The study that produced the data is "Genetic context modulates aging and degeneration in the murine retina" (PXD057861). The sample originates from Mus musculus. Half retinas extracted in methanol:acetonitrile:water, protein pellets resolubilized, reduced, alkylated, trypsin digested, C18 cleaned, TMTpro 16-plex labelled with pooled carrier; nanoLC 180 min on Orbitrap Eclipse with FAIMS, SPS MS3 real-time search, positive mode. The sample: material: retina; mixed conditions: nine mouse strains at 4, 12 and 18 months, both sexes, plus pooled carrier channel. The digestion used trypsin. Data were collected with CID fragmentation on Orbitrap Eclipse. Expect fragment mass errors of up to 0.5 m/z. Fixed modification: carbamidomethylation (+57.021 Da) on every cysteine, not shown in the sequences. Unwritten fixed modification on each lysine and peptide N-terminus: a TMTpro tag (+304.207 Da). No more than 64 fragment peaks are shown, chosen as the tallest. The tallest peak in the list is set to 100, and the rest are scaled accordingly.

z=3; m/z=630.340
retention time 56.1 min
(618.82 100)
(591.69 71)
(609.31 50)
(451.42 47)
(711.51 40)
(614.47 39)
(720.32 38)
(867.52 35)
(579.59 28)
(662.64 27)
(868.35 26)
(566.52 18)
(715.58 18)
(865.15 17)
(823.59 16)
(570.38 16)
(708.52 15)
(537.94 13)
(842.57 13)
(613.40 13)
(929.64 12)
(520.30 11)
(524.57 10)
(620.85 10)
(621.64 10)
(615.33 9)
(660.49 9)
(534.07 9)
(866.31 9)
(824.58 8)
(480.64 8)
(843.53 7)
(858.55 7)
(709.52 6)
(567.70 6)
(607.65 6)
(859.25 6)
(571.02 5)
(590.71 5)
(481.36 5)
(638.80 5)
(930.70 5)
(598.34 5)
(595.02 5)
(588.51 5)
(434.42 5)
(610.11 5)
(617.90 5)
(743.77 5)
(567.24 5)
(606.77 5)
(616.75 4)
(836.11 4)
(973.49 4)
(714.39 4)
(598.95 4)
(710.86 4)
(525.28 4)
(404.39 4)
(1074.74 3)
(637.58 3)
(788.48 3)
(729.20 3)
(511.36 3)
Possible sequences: {"VYFQSHDAADK": "99%"}
Molecular formula: C73[13C]14H131N17[15N]4O25
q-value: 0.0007
Protein: Heterogeneous nuclear ribonucleoprotein A0 (Hnrnpa0, Q9CX86)
Location: 144-154
Protein's organism: Mus musculus
Precursor neutral mass: 1887.998 Da
Peptide ends: one end was not made by the enzyme
Order not fixed by the main ion series: Y2-F3
Assignments:
* 404.39 = b1
* 434.42 = y1-NH3
* 451.42 = y1
* 524.57 = y7++
* 534.07 = b6++
* 566.52 = y2
* 579.59 = y8-H2O++
* 588.51 = y8++
* 591.69 = b7++
* 637.58 = y3
* 662.64 = b9++
* 708.52 = y4
* 709.52 = y4 M+1
* 720.32 = b10++
* 823.59 = y5
* 842.57 = b4
* 843.53 = b4 M+1
* 929.64 = b5
* 930.70 = b5 M+1